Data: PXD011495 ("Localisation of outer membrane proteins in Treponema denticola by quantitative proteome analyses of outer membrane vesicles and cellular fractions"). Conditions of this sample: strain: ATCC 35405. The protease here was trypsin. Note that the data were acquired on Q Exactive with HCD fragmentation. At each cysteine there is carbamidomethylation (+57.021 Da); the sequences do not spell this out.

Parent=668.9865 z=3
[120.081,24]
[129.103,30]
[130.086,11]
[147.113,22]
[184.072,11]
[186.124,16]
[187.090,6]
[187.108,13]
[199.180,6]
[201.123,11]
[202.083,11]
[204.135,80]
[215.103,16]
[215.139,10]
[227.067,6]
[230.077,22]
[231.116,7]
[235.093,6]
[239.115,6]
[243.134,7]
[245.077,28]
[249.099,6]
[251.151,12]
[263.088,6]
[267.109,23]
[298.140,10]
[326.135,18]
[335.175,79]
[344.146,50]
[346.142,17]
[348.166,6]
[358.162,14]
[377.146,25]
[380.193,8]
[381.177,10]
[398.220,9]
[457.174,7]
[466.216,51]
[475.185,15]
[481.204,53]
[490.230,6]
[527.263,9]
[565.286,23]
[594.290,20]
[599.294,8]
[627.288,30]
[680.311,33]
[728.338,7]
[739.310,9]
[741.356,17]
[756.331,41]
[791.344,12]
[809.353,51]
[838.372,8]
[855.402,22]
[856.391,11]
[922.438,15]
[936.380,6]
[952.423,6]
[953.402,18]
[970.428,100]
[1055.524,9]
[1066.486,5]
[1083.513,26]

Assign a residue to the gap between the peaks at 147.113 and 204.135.
That is a gap of 57.022, so it matches glycine (G) (residue mass 57.021).

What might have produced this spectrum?
NDFLHEVDIIEDVMMGK - almost certain, 99%

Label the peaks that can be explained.
b8 = 970.43, y2 = 204.14, y3 = 335.18, int(HEVD) = 481.20, y7 = 809.35, y4 = 466.22, int(EVD) = 344.15, b6 = 756.33, y6 = 680.31, y1-H2O = 129.10, b5 = 627.29, int(ED) = 245.08, b9 = 1083.51, b3 = 377.15, immonium F = 120.08, int(HE) = 267.11, y5 = 565.29, y1 = 147.11, b7 = 855.40, b2 = 230.08, b8-NH3 = 953.40, int(EVD-H2O) = 326.14, int(DVM) = 346.14, y2-H2O = 186.12, int(VD) = 215.10, y8 = 922.44, int(EDVM) = 475.19, int(IED) = 358.16, y2-NH3 = 187.11, int(LH) = 251.15, y7-H2O = 791.34, a2 = 202.08, y1-NH3 = 130.09, int(IE-CO) = 215.14, a9 = 1055.52, int(FLHE) = 527.26, b6-NH3 = 739.31, int(FLH) = 398.22, int(LHE) = 380.19, b7-NH3 = 838.37, a5 = 599.29, int(VM) = 231.12, a6 = 728.34, int(IE) = 243.13, int(HE-CO) = 239.12, b8-H2O = 952.42, b4 = 490.23, int(HE-H2O) = 249.10, int(MM-CO) = 235.09, int(MM) = 263.09, int(ED-H2O) = 227.07, b9-NH3 = 1066.49

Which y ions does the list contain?
y1, y2, y3, y4, y5, y6, y7 and y8.

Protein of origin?
Phenylalanine--tRNA ligase beta subunit (pheT, Q73LD8), residues 356 to 372.

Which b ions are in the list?
b2, b3, b4, b5, b6, b7, b8 and b9.

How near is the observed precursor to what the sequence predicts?
Computed m/z 668.9850, giving +2.2 ppm error.